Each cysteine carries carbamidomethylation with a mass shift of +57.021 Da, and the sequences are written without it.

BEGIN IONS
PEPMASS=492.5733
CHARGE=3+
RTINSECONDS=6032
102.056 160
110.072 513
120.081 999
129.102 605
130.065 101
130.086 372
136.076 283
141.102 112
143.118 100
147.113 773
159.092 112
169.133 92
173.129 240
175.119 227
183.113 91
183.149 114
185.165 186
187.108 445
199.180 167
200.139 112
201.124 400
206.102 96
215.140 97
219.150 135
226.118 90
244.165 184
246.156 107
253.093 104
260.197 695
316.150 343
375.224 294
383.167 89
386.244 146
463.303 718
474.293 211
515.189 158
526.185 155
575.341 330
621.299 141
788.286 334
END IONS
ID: GSEHDFDLTVDIK
ID confidence: 0.99
Modifications: none
Chemical formula: C64H98N16O24
Monoisotopic mass: 1474.6940 Da
Precursor mass error: +2.8 ppm
Share of listed intensity explained: 65%
Backbone bonds with an ion: 7 of 12
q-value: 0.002
Protein's organism: Caenorhabditis elegans
Neutral mass: 1474.698 Da
Ion assignments:
147.113 y1
260.197 y2
375.224 y3
474.293 y4
575.341 y5
526.185 b5
788.286 b7
129.102 y1-H2O
130.086 y1-NH3
173.129 int(TV-CO)
183.113 int(TV-H2O)
201.124 int(TV)
215.140 int(LT)
253.093 int(HD)
316.150 int(TVD)
515.189 int(HDFD)
102.056 imm. E
110.072 imm. H
120.081 imm. F

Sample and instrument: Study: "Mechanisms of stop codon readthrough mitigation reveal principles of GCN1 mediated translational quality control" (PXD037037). Species in the dataset: Caenorhabditis elegans and Homo sapiens. Digest: trypsin. Recorded with HCD fragmentation (instrument: Q Exactive HF).